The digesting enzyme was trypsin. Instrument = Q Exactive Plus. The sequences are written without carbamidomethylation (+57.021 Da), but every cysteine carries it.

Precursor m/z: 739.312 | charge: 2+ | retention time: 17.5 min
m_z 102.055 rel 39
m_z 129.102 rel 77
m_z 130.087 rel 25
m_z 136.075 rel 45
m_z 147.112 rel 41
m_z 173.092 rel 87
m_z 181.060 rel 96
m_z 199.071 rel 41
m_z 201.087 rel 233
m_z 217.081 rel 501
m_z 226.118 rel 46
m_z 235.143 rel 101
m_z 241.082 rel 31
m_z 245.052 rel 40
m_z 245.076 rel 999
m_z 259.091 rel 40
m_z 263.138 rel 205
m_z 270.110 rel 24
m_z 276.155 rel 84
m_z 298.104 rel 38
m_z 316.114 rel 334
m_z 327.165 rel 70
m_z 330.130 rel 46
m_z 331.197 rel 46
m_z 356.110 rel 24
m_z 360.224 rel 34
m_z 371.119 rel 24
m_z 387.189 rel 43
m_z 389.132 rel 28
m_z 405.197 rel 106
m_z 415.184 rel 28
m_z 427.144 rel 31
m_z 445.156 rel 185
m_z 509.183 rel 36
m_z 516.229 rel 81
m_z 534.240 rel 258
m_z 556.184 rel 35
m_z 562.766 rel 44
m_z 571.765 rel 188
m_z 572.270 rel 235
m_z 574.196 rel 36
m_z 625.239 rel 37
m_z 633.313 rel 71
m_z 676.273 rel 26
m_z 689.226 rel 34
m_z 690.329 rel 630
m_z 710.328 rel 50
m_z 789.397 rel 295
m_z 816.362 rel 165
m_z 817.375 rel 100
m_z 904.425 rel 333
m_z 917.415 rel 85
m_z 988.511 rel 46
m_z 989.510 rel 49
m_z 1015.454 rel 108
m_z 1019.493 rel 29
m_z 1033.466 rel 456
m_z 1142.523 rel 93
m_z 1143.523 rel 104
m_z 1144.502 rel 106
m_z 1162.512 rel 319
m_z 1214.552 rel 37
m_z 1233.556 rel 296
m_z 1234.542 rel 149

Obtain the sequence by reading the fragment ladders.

The precursor has m/z 739.312 and charge 2+, which gives a neutral mass of 1476.609 Da.

y ladder, starting at 19.018 for water plus a proton, read from the C-terminus:
y1 147.112: +128.094 = K
y2 276.155: +129.043 = E
y3 405.197: +129.042 = E
y4 534.240: +129.043 = E
y5 633.313: +99.073 = V
y6 690.329: +57.016 = G
y7 789.397: +99.068 = V
y8 904.425: +115.028 = D
y9 1033.466: +129.041 = E
y10 1162.512: +129.046 = E
y11 1233.556: +71.044 = A
MH+ minus the last y ion: 244.06 = a gap that fits D + E (order open)

b ions read from the N-terminal end; the starting point is a proton (1.007):
b2 245.076: +244.069 = a gap that fits D + E, or M(+15.99) + P (order open)
b3 316.114: +71.038 = A
b4 445.156: +129.042 = E
b5 574.196: +129.040 = E
b6 689.226: +115.030 = D

That gives <244.069>AEEDVGVEEEK; these steps do not settle the rest.

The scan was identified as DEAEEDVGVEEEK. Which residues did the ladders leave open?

244.069 Da is DE, whose residues add up to 244.070.
The whole peptide comes to 1476.610 Da, against 1476.609 measured.

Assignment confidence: secure
Marked peaks: b2 (245.076) | y6 (690.329) | a2 (217.081) | y9 (1033.466) | b3 (316.114) | y8 (904.425) | y10 (1162.512) | y11 (1233.556) | y7 (789.397) | y4 (534.240) | int(EA) (201.087) | b4 (445.156) | y9-18 (1015.454) | y3 (405.197) | y10-18 (1144.502) | int(EA-28) (173.092) | y2 (276.155) | y4-18 (516.229) | y1-18 (129.102) | y5 (633.313) | int(EAE) (330.130) | y3-18 (387.189) | y1 (147.112) | int(EE) (259.091) | imm. E (102.055) | b3-18 (298.104) | b5 (574.196) | b5-18 (556.184) | b6 (689.226) | int(EE-18) (241.082) | b4-18 (427.144) | int(GVEE) (415.184) | y1-17 (130.087)